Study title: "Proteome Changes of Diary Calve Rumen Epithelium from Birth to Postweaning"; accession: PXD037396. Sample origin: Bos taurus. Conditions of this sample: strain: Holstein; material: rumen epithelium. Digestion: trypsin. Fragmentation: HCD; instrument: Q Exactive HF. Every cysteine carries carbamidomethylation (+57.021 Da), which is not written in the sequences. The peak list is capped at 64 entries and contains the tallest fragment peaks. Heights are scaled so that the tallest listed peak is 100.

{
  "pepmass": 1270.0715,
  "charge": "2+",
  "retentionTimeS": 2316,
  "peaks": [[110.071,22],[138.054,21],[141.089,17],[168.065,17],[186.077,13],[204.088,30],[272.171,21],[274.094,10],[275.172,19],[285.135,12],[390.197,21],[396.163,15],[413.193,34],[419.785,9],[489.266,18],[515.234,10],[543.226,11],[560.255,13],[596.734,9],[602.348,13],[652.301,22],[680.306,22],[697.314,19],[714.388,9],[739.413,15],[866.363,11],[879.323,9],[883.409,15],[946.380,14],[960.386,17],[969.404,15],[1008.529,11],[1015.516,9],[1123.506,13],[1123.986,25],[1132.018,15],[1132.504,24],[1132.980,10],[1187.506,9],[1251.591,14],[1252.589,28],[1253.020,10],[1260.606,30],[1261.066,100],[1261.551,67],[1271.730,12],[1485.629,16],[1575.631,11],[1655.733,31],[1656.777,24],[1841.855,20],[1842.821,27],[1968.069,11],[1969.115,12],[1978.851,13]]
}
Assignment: no peptide assigned
Observed mass: 2538.128 Da